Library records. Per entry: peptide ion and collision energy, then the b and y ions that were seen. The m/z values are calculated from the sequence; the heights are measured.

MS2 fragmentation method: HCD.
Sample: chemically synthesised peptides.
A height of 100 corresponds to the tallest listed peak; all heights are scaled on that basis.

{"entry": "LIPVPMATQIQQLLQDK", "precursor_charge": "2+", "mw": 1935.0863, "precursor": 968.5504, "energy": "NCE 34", "peaks": {"147.113": [94, "y1"],"227.175": [47, "b2"],"262.140": [21, "y2"],"324.228": [36, "b3"],"503.282": [30, "y4"],"616.366": [24, "y5"],"757.406": [83, "y13²⁺"],"855.466": [43, "y15²⁺"],"872.484": [54, "y7"],"985.568": [30, "y8"],"1113.626": [28, "y9"],"1214.674": [45, "y10"],"1285.711": [37, "y11"],"1513.804": [100, "y13"]}}

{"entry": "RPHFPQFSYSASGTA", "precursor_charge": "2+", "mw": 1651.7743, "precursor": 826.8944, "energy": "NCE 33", "peaks": {"191.103": [21, "y2"],"248.124": [6, "y3"],"254.161": [100, "b2"],"335.156": [2, "y4"],"391.220": [13, "b3"],"455.738": [24, "b7²⁺"],"499.254": [29, "b8²⁺"],"538.288": [57, "b4"],"580.785": [12, "b9²⁺"],"624.301": [25, "b10²⁺"],"635.341": [3, "b5"],"659.820": [10, "b11²⁺"],"703.336": [6, "b12²⁺"],"731.847": [5, "b13²⁺"],"763.400": [33, "b6"],"782.371": [2, "b14²⁺"],"910.468": [28, "b7"],"997.500": [23, "b8"],"1115.500": [7, "y11"],"1160.564": [21, "b9"],"1247.596": [18, "b10"],"1262.569": [3, "y12"],"1318.633": [25, "b11"],"1399.628": [7, "y13"],"1405.665": [9, "b12"],"1462.686": [13, "b13"]}}

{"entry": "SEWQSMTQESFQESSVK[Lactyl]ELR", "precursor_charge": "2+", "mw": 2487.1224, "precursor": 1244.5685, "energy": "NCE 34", "peaks": {"175.119": [100, "y1"],"288.203": [68, "y2"],"403.161": [32, "b3"],"617.362": [40, "y4"],"890.494": [92, "y7"],"1019.537": [37, "y8"],"1147.595": [53, "y9"],"1381.696": [99, "y11"],"1510.738": [62, "y12"],"1638.797": [38, "y13"]}}

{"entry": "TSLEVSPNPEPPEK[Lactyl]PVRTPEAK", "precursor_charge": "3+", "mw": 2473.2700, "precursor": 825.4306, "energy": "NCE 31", "peaks": {"147.113": [17, "y1"],"189.087": [8, "b2"],"218.150": [6, "y2"],"302.171": [16, "b3"],"431.214": [26, "b4"],"444.245": [12, "y4"],"449.261": [1, "y8²⁺"],"530.282": [11, "b5"],"545.293": [2, "y5"],"617.314": [6, "b6"],"662.367": [3, "y11²⁺"],"701.394": [5, "y6"],"710.893": [100, "y12²⁺"],"714.367": [2, "b7"],"775.415": [8, "y13²⁺"],"800.462": [1, "y7"],"823.941": [31, "y14²⁺"],"828.410": [2, "b8"],"880.963": [7, "y15²⁺"],"887.449": [6, "b16²⁺"],"897.515": [12, "y8"],"929.489": [54, "y16²⁺"],"973.005": [23, "y17²⁺"],"1022.539": [23, "y18²⁺"],"1054.505": [1, "b10"],"1087.060": [3, "y19²⁺"],"1097.631": [6, "y9"],"1226.674": [1, "y10"],"1323.727": [3, "y11"],"1377.653": [2, "b13"],"1420.779": [34, "y12"]}}

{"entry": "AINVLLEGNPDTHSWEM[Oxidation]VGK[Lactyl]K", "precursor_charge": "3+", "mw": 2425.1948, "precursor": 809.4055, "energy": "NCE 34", "peaks": {"147.113": [26, "y1"],"185.128": [39, "b2"],"299.171": [100, "b3"],"347.229": [17, "y2"],"398.240": [50, "b4"],"404.250": [34, "y3"],"503.319": [10, "y4"],"511.324": [14, "b5"],"595.287": [5, "y9²⁺"],"645.811": [6, "y10²⁺"],"650.354": [10, "y5"],"751.851": [34, "y12²⁺"],"779.397": [14, "y6"],"808.872": [18, "y13²⁺"],"837.383": [16, "y14²⁺"],"901.904": [17, "y15²⁺"],"958.446": [24, "y16²⁺"],"965.476": [9, "y7"],"1014.988": [18, "y17²⁺"],"1052.508": [28, "y8"],"1064.523": [4, "y18²⁺"],"1189.567": [13, "y9"],"1290.615": [12, "y10"],"1405.642": [3, "y11"],"1502.694": [26, "y12"]}}

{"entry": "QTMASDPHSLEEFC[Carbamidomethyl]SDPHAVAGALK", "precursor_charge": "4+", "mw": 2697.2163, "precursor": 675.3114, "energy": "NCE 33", "peaks": {"147.113": [100, "y1"],"230.114": [13, "b2"],"260.197": [25, "y2"],"331.234": [4, "y3"],"361.154": [4, "b3"],"383.732": [32, "y8²⁺"],"388.255": [7, "y4"],"432.259": [96, "y9²⁺"],"459.293": [14, "y5"],"533.288": [6, "y11²⁺"],"558.361": [15, "y6"],"629.398": [40, "y7"],"656.648": [7, "y18³⁺"],"686.838": [8, "y13²⁺"],"688.998": [23, "y19³⁺"],"751.359": [13, "y14²⁺"],"766.457": [11, "y8"],"863.510": [35, "y9"],"868.362": [10, "b8"],"872.422": [4, "y16²⁺"],"915.938": [16, "y17²⁺"],"978.537": [5, "y10"],"1065.569": [10, "y11"],"1225.599": [10, "y12"]}}

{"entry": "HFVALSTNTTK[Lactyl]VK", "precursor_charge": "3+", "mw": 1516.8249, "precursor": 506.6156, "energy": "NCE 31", "peaks": {"147.113": [23, "y1"],"223.652": [1, "y3²⁺"],"228.124": [3, "b4²⁺"],"246.181": [21, "y2"],"274.176": [2, "y4²⁺"],"284.666": [3, "b5²⁺"],"285.135": [47, "b2"],"324.700": [1, "y5²⁺"],"328.182": [3, "b6²⁺"],"381.721": [1, "y6²⁺"],"384.203": [24, "b3"],"446.297": [25, "y3"],"455.240": [100, "b4"],"475.761": [1, "y8²⁺"],"486.251": [2, "b9²⁺"],"536.775": [1, "b10²⁺"],"547.345": [39, "y4"],"568.324": [45, "b5"],"617.356": [2, "y11²⁺"],"636.833": [1, "b11²⁺"],"648.393": [35, "y5"],"655.356": [14, "b6"],"756.404": [2, "b7"],"762.436": [31, "y6"],"863.483": [7, "y7"],"870.447": [3, "b8"],"950.515": [3, "y8"],"971.495": [1, "b9"],"1063.599": [1, "y9"],"1272.658": [1, "b11"]}}

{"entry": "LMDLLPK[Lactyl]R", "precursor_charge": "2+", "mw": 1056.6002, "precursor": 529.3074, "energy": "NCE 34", "peaks": {"175.119": [18, "y1"],"245.132": [11, "b2"],"293.190": [1, "y4²⁺"],"360.159": [41, "b3"],"375.235": [2, "y2"],"472.288": [76, "y3"],"473.243": [6, "b4"],"585.372": [32, "y4"],"698.456": [34, "y5"],"813.483": [100, "y6"],"944.523": [18, "y7"]}}